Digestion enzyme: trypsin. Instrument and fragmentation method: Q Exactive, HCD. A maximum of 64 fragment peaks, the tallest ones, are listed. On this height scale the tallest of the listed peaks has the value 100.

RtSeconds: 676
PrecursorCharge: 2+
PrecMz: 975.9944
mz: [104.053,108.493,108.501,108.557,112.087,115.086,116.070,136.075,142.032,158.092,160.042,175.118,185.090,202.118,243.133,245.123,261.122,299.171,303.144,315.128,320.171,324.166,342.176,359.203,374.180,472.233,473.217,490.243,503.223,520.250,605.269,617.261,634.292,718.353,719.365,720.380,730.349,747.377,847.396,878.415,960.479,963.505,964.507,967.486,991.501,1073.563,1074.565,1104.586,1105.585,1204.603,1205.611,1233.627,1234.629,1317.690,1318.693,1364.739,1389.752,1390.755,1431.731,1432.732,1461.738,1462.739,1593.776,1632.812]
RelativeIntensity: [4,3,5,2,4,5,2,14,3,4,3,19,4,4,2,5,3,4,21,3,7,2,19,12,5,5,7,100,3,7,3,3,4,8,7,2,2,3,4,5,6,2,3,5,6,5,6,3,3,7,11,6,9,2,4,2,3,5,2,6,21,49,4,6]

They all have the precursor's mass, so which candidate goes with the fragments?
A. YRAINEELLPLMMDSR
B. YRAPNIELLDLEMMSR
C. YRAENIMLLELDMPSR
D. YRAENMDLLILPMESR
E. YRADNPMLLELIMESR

Which one? C, YRAENIMLLELDMPSR. Matched ions (b and y): 4 for A, 2 for B, 20 for C, 6 for D and 2 for E.

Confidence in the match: 0.99
Fragment assignments: y1 = 175.118, y3 = 359.203, y4 = 490.243, y5 = 605.269, y6 = 718.353, y7 = 847.396, y8 = 960.479, y9 = 1073.563, y10 = 1204.603, y11 = 1317.690, y12 = 1431.731, b2 = 320.171, b4 = 520.250, b5 = 634.292, b6 = 747.377, b7 = 878.415, b8 = 991.501, b9 = 1104.586, b10 = 1233.627, b12 = 1461.738, y1-NH3 = 158.092, y2-NH3 = 245.123, y3-NH3 = 342.176, y4-H2O = 472.233, y4-NH3 = 473.217, b2-NH3 = 303.144, b3-NH3 = 374.180, b4-NH3 = 503.223, b5-NH3 = 617.261, b6-NH3 = 730.349, a8 = 963.505, int. PS = 185.090, int. LE = 243.133, int. AEN = 315.128, imm M = 104.053, imm R-NH3 = 112.087, imm Y = 136.075, a8 M+1 = 964.507, y9 M+1 = 1074.565, b9 M+1 = 1105.585